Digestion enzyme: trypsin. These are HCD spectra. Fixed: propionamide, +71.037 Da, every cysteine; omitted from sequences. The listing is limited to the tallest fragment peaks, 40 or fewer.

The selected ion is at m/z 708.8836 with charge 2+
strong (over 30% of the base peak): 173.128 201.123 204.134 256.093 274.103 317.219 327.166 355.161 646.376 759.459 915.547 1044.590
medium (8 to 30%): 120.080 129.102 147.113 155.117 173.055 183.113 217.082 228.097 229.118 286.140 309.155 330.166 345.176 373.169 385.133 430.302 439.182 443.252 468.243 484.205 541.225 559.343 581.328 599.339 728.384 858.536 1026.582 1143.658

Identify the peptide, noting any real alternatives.
* GDTVEGVLSELLGK | 99%

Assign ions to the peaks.
147.113,y1 +K
204.134,y2 +G
317.219,y3 +L
430.302,y4 +L
559.343,y5 +E
646.376,y6 +S
759.459,y7 +L
915.547,y9 +GV
1044.590,y10 +E
1143.658,y11 +V
173.055,b2 +GD
274.103,b3 +T
373.169,b4 +V
129.102,y1-H2O
1026.582,y10-H2O
256.093,b3-H2O
355.161,b4-H2O
484.205,b5-H2O
541.225,b6-H2O
345.176,a4
173.128,int(TV-CO)
183.113,int(TV-H2O)
201.123,int(TV)
217.082,int(DT)
229.118,int(VE)
286.140,int(VEG)
330.166,int(TVE)
443.252,int(LSEL)

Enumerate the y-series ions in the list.
y1, y2, y3, y4, y5, y6, y7, y9, y10 and y11.

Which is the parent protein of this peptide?
Pyruvate dehydrogenase E1 component subunit alpha (PANT1444_LOCUS20890, A0A7S0NG95, Phaeocystis antarctica), residues 125 to 138 (shared; other genes: 1).